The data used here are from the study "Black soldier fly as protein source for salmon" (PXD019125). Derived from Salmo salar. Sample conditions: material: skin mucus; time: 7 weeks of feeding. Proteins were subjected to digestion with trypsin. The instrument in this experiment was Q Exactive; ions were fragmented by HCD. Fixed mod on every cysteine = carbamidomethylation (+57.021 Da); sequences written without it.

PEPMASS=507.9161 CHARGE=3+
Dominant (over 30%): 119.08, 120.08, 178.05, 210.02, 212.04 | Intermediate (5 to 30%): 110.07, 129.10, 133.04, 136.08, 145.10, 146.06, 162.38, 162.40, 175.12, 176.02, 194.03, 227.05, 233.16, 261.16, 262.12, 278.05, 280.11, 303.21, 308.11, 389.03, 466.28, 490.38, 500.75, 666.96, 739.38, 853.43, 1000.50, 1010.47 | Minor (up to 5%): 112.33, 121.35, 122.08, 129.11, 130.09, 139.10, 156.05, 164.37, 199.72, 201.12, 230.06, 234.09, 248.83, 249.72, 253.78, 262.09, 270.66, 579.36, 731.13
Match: TCFLFNCLYKR 99%
Modifications: only the fixed ones
Formula: C69H104N18O17S2
Mass error: -0.2 ppm
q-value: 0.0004
Precursor neutral mass: 1520.726 Da
Residues whose order the peaks leave open: T1-C2, F3-L4
Fragment matches: {"y(1)": 175.12, "y(2)": 303.21, "y(3)": 466.28, "y(4)": 579.36, "y(5)": 739.38, "y(6)": 853.43, "y(7)": 1000.50, "y(7)++": 500.75, "b(2)": 262.09, "a(2)": 234.09, "imm(F)": 120.08, "imm(C(cam))": 133.04, "imm(Y)": 136.08}